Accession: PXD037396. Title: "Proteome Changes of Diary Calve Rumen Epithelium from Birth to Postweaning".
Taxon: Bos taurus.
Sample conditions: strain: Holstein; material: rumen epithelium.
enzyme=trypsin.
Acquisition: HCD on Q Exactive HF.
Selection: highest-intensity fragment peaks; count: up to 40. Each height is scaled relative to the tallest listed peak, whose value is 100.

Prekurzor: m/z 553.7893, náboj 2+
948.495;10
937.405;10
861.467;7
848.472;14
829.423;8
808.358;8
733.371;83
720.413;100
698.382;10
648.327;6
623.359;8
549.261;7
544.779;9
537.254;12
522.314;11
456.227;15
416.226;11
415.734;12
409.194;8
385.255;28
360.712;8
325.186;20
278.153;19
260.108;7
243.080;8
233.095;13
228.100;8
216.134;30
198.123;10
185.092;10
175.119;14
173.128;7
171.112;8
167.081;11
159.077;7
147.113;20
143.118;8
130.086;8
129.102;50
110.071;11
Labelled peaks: 147.11 [y1 +K], 278.15 [y2 +M], 409.19 [y3 +M], 537.25 [y4 +Q], 733.37 [y6 +PV], 861.47 [y7 +K], 948.50 [y8 +S], 159.08 [b2 +GT], 698.38 [b7], 829.42 [b8 +M], 129.10 [y1-H2O], 130.09 [y1-NH3], 228.10 [b3-H2O], 544.78 [precursor-H2O(2+)], 325.19 [PVQ internal], 456.23 [PVQM internal]
Best match: GTSKPVQMMK
Certainty: 99%
Modifications: none | Chemical formula: C46H83N13O14S2 | Calculated mass: 1105.5624 Da | Protein: Serpin domain-containing protein (LOC519132, A0AAA9SCI0) | Residues: 204-213 | Taxon: Bos taurus | Neutral mass: 1105.564 Da